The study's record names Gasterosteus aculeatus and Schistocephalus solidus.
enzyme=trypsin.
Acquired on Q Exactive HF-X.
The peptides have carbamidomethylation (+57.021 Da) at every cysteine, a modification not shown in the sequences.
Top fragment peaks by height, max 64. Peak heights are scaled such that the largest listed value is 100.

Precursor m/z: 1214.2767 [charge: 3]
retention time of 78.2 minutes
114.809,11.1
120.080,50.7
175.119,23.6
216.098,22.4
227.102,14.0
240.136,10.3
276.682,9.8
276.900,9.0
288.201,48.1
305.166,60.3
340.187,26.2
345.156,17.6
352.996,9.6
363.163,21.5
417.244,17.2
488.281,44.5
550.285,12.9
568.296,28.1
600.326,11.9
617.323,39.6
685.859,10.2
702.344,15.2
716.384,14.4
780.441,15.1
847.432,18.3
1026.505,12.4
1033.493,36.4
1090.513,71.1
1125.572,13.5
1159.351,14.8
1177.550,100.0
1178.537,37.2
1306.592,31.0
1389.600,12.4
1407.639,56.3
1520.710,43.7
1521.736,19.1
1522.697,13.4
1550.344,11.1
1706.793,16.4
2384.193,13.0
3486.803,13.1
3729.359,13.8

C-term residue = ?
It is arginine (R).

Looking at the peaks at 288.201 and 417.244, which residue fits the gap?
Subtraction gives 129.043, which matches the residue mass of glutamate (E) (129.043).

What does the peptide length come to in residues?
Length: 34 residues.

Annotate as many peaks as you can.
175.119 -> y1, 288.201 -> y2, 417.244 -> y3, 488.281 -> y4, 617.323 -> y5, 716.384 -> y6, 847.432 -> y7, 1033.493 -> y9, 1090.513 -> y10, 1177.550 -> y11, 1306.592 -> y12, 1407.639 -> y13, 1520.710 -> y14, 216.098 -> b2, 363.163 -> b3, 702.344 -> b6, 345.156 -> b3-H2O, 1026.505 -> b9-NH3, 1125.572 -> b10-NH3, 227.102 -> int. PE, 340.187 -> int. PEI, 568.296 -> int. PEILD, 120.080 -> immonium F

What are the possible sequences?
NTFPEILDLVGTSMFVAVSVLTESGGEMVEAELR, confident, 99%

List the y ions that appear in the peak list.
y1, y2, y3, y4, y5, y6, y7, y9, y10, y11, y12, y13 and y14.

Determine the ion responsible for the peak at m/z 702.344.
That peak, m/z 702.344, is b6: the first 6 residues (NTFPEI), charge 1+.

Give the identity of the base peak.
Ion y11 is the peak at m/z 1177.550: the last 11 residues (SGGEMVEAELR), charge 1+.

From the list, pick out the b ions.
b2, b3 and b6.